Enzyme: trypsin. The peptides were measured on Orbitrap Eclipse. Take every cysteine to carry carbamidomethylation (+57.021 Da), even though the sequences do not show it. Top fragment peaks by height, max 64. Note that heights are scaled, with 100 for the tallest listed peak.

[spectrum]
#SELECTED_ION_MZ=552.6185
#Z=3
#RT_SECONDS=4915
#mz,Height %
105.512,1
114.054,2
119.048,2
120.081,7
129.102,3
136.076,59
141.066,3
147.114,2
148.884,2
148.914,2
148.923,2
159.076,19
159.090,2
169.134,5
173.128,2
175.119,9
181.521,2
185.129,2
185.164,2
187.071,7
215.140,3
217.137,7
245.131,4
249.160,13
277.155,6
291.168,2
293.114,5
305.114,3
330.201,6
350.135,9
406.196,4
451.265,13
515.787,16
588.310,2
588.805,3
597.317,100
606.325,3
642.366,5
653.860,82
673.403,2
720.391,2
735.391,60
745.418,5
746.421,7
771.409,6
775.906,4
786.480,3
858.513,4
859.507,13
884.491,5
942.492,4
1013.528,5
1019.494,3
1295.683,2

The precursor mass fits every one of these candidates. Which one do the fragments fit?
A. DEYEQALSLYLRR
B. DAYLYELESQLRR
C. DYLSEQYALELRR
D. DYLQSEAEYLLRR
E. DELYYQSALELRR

B.

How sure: very high, 99%
Fragment ions: 175.119 (y(1)), 330.201 (y(5) 2+), 451.265 (y(7) 2+), 515.787 (y(8) 2+), 597.317 (y(9) 2+), 653.860 (y(10) 2+), 735.391 (y(11) 2+), 187.071 (b(2)), 350.135 (b(3)), 642.366 (y(5)-NH3), 771.409 (y(6)-NH3), 884.491 (y(7)-NH3), 588.310 (y(9)-H2O 2+), 588.805 (y(9)-NH3 2+), 159.076 (a(2)), 249.160 (int YL-CO), 277.155 (int YL), 293.114 (int YE), 406.196 (int LYE), 136.076 (imm Y)